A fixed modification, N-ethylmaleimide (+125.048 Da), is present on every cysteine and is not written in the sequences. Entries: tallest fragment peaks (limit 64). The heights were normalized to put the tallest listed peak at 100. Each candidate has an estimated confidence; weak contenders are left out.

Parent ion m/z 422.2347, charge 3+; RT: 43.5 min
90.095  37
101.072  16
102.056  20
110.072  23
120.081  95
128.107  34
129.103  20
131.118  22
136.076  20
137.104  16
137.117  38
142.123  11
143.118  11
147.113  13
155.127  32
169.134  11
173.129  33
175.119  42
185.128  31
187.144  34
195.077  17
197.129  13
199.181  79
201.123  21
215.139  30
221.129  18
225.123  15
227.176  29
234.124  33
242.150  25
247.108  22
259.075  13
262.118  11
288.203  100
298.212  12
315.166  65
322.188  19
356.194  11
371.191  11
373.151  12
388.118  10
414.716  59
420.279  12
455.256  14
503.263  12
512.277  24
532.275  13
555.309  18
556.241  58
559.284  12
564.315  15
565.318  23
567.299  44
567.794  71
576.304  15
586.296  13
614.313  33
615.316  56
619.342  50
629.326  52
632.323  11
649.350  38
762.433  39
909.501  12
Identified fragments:
ion	m/z
imm. Q	101.07
imm. E	102.06
imm. F	120.08
y1-18	137.12
y1	155.13
b2-17	225.12
b2	242.15
b3	356.19
y3	420.28
y7(2+)	455.26
b4	503.26
y8(2+)	512.28
y9-18(2+)	567.30
y9-17(2+)	567.79
y9(2+)	576.30
y5-17	632.32
y5	649.35
y6	762.43
y7	909.50
Proposed peptide: IQNFLNDK[+8.0142]EK[+8.0142], probability 99%
Modified residues: a heavy SILAC label on K8 and a heavy SILAC label on K10 | Formula: C43[13C]12H89N11[15N]4O18 | Calculated mass: 1263.6794 Da | Precursor error: +2.3 ppm | Bonds covered: 7 of 9 | Organism: Drosophila melanogaster | Neutral mass: 1263.682 Da | Stretches of unproven order: N6-D7, K8-E9

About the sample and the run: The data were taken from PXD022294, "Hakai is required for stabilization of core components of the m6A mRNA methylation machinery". The material is from Drosophila melanogaster. Sample conditions: strain: S2R+; material: cells; silac mix: Hakai knockdown (heavy) vs lacZ control knockdown (light), forward. Proteins were proteolysed with trypsin. Precursors were fragmented using HCD; instrument: Q Exactive Plus.